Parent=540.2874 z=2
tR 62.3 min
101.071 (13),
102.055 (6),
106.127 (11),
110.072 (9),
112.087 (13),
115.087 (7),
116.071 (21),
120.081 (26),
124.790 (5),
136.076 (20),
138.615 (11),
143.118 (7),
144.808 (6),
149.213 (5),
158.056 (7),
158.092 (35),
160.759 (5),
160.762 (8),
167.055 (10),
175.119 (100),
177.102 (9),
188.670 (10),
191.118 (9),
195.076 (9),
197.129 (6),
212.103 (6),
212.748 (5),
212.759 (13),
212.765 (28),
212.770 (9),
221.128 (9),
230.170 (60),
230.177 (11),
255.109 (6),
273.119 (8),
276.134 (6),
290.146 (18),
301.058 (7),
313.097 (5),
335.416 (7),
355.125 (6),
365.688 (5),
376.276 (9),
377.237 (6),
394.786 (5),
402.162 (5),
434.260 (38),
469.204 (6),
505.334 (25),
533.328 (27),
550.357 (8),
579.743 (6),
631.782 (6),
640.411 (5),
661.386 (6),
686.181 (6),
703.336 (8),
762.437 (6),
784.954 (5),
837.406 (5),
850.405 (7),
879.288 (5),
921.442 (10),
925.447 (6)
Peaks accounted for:
m/z 175.12: y1+
m/z 290.15: y2+
m/z 703.34: y6+
m/z 377.24: b1+
m/z 434.26: b2+
m/z 533.33: b3+
m/z 661.39: b4+
m/z 158.09: y1-NH3+
m/z 273.12: y2-NH3+
m/z 402.16: y3-NH3+
m/z 505.33: a3+
m/z 101.07: immonium Q
m/z 102.06: immonium E
m/z 112.09: immonium R-NH3
m/z 120.08: immonium F
m/z 230.17: intact tag
Ranking:
  (+229.16)-FGVQEDR 0.98
Calculated monoisotopic mass: 1078.5610 Da | Precursor error: -0.7 ppm | Share of listed intensity explained: 50% | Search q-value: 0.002 | Source protein: Cortactin, isoform A (Cortactin, Q9VDF4) | Organism: Drosophila melanogaster | Observed mass: 1078.560 Da

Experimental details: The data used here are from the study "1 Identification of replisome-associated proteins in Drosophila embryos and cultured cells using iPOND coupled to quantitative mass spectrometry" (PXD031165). The sample was prepared from Drosophila melanogaster. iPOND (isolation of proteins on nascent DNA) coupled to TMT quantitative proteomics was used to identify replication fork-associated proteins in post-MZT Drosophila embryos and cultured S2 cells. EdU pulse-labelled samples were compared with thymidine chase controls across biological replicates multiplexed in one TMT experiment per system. Sample conditions: material: whole embryos; time: 3-5 h after egg laying (post-MZT); extract: iPOND streptavidin pull-down of EdU-labelled nascent chromatin; multiplexed conditions: EdU pulse and thymidine chase replicates. Cleavage enzyme: trypsin. Ions fragmented via HCD.